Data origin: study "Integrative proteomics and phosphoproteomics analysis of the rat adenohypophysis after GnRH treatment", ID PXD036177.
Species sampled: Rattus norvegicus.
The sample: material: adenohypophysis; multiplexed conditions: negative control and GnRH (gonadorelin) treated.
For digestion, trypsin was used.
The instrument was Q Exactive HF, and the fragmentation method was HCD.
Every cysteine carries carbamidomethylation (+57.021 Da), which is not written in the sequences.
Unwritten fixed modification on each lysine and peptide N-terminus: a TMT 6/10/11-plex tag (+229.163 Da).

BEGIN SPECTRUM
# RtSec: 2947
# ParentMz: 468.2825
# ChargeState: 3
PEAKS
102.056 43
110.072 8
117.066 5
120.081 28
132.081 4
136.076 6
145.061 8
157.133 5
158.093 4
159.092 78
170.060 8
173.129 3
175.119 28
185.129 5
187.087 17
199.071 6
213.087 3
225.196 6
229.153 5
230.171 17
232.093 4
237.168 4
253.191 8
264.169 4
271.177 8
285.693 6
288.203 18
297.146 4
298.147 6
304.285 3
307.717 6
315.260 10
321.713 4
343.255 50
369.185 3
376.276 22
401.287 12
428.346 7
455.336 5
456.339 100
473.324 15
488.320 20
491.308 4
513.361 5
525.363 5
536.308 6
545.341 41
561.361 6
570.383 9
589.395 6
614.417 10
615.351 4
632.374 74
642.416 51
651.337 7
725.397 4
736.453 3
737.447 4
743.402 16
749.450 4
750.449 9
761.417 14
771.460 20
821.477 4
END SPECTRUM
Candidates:
1. LLWESGSLLR 99%
Chemical formula: C62[13C]4H108N15[15N]O17; Error: +5.3 ppm; Bonds covered: 9 of 9; Source protein: Complement C3 (C3, P01026); Protein positions: 1311-1320; Species: Rattus norvegicus; Residues whose order the peaks leave open: none
Ion assignments:
175.119: y1
288.203: y2
401.287: y3
488.320: y4
545.341: y5
632.374: y6
761.417: y7
343.255: b1
456.339: b2
642.416: b3
771.460: b4
158.093: y1-NH3
271.177: y2-NH3
264.169: y5-H2O(2+)
615.351: y6-NH3
743.402: y7-H2O
315.260: a1
428.346: a2
117.066: int(SG-CO)
145.061: int(SG)
232.093: int(SGS)
102.056: Imm-E
159.092: Imm-W
230.171: tag ion